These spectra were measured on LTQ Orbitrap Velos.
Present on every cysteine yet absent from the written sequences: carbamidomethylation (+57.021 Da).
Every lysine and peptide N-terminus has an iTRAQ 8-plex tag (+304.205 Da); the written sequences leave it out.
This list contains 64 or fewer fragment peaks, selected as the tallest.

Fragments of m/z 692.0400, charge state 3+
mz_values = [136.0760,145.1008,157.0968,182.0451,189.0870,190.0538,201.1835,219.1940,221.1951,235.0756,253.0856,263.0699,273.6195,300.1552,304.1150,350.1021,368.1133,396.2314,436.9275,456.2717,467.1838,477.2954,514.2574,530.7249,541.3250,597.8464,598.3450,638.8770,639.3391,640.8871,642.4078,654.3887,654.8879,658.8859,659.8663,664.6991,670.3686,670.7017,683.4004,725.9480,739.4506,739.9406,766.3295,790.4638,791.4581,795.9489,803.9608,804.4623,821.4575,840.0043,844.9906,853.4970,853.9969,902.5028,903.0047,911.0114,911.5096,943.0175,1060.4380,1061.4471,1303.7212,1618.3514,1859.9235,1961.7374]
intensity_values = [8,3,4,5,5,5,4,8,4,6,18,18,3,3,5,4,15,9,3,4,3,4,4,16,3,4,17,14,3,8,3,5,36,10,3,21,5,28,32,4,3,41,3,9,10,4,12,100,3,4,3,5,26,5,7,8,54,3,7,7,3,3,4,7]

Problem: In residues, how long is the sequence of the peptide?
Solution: Residue count: 13.

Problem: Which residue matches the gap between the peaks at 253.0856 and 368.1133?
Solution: A difference of 115.0277 is observed; it matches aspartate (D), residue mass 115.0269.

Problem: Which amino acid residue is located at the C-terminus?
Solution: The residue is serine (S).

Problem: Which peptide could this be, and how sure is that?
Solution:
1. SKEQNIGLEVDM[Oxidation]S (99%)

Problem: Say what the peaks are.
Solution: y2+ 253.0856, y3+ 368.1133, y4+ 467.1838, y7+ 766.3295, b3++ 477.2954, b4++ 541.3250, b5++ 598.3450, b6++ 654.8879, b7++ 683.4004, b8++ 739.9406, b9++ 804.4623, b10++ 853.9969, b11++ 911.5096, y2-CH4SO+ 189.0870, y2-H2O+ 235.0756, y3-CH4SO+ 304.1150, y3-H2O+ 350.1021, b9-NH3++ 795.9489, b10-H2O++ 844.9906, b11-H2O++ 902.5028, b11-NH3++ 903.0047, prec-CH4SO+++ 670.7017, internal DM[Oxidation] 263.0699, internal GLE 300.1552

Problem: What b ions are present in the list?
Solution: b3, b4, b5, b6, b7, b8, b9, b10 and b11.

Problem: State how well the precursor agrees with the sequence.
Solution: m/z calculated: 692.0364. Resulting error: +5.2 ppm.

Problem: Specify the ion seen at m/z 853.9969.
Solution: mz=853.9969; ion=b10++; description=the first 10 residues (SKEQNIGLEV), charge 2+